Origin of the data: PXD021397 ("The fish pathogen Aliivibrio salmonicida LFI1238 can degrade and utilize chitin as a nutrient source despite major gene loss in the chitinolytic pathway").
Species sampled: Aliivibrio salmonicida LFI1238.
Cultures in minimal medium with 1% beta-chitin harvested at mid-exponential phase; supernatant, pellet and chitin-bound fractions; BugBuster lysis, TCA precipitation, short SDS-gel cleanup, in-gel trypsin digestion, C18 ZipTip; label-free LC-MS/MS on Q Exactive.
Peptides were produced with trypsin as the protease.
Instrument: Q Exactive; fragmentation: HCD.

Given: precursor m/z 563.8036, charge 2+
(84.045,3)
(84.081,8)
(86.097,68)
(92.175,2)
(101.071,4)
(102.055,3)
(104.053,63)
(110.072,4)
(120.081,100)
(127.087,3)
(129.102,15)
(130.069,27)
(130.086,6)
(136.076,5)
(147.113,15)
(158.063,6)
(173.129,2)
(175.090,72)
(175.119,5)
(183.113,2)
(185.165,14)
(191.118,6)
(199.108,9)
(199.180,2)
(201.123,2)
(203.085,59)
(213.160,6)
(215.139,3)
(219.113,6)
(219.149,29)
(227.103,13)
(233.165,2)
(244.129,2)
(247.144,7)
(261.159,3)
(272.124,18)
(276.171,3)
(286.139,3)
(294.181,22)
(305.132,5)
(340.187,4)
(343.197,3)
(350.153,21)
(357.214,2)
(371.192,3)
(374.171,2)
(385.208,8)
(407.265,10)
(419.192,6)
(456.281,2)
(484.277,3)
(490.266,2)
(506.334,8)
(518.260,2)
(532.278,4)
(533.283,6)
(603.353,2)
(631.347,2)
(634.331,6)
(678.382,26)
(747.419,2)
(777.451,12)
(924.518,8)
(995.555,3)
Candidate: MAFVGDVLFK [high]
Modifications: none; Molecular formula: C54H83N11O13S; Theoretical neutral mass: 1125.5893 Da; Error: +3.0 ppm; Bonds covered: 8 of 9; Taxon: Aliivibrio salmonicida; Residues whose order the peaks leave open: G5-D6
Fragment ions:
mz,ion
147.113,y1+ +K
294.181,y2+ +F
407.265,y3+ +L
506.334,y4+ +V
678.382,y6+ +GD
777.451,y7+ +V
924.518,y8+ +F
995.555,y9+ +A
203.085,b2+ +MA
350.153,b3+ +F
129.102,y1-H2O+
130.086,y1-NH3+
276.171,y2-H2O+
603.353,y5-H2O+
175.090,a2+
185.165,int. VL-CO
191.118,int. AF-CO
213.160,int. VL
219.113,int. AF
219.149,int. FV-CO
233.165,int. LF-CO
247.144,int. FV
261.159,int. LF
272.124,int. VGD
371.192,int. VGDV
385.208,int. GDVL
419.192,int. FVGD
84.081,imm(K-NH3)
86.097,imm(L/I)
104.053,imm(M)
120.081,imm(F)